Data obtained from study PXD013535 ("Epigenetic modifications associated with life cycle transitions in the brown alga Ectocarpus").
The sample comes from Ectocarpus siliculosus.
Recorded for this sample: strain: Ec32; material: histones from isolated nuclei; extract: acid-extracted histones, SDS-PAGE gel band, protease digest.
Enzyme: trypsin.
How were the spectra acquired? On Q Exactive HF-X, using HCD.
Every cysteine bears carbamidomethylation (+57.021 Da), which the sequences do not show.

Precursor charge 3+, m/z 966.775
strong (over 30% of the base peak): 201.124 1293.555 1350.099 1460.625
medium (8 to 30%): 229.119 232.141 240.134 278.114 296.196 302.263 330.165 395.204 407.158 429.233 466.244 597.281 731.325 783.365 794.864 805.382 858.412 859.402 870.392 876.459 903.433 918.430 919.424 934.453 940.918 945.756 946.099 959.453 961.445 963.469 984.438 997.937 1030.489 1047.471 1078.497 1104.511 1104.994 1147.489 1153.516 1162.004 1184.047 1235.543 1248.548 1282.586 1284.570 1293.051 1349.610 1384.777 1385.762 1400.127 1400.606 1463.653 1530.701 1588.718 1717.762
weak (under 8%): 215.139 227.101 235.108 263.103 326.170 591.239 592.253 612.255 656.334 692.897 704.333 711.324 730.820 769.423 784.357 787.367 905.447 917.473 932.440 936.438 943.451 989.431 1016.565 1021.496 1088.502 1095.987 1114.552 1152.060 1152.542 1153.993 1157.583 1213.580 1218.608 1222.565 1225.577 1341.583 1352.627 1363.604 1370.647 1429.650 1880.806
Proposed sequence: VTLDFDNVNYEKPDTYNSWMAYGR (prob. 0.99)
Mods: none; Chemical formula: C130H184N32O42S; Theoretical neutral mass: 2897.2967 Da; Backbone bonds with an ion: 21 of 23; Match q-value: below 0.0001; Source protein: Short-chain dehydrogenase (Esi_0052_0193, D8LPM3); Residues: 182-205; Taxon: Ectocarpus siliculosus; Neutral mass: 2897.303 Da; Residues whose order the peaks leave open: P13-D14, G23-R24
Ions assigned:
201.124,b2
215.139,int TL
229.119,int LD
232.141,y2
235.108,int AY
263.103,int DF
278.114,int NY
296.196,b3-H2O
330.165,int TLD
395.204,y3
407.158,int NYE
429.233,b4
466.244,y4
591.239,int PDTYN
597.281,y5
711.324,b12-NH3(2+)
730.820,y12(2+)
731.325,y12(2+)+i
783.365,y6
787.367,b7-H2O
794.864,y13(2+)
805.382,b7
859.402,y14(2+)
870.392,y7
940.918,y15(2+)
984.438,y8
989.431,y16-NH3(2+)
997.937,y16(2+)
1047.471,y17(2+)
1095.987,y18-NH3(2+)
1104.511,y18(2+)
1147.489,y9
1153.516,y19-NH3(2+)
1162.004,y19(2+)
1235.543,y20(2+)
1248.548,y10
1293.051,y21(2+)
1293.555,b11-NH3
1349.610,y22(2+)
1400.127,y23(2+)
1460.625,y12
1588.718,y13
1717.762,y14
1880.806,y15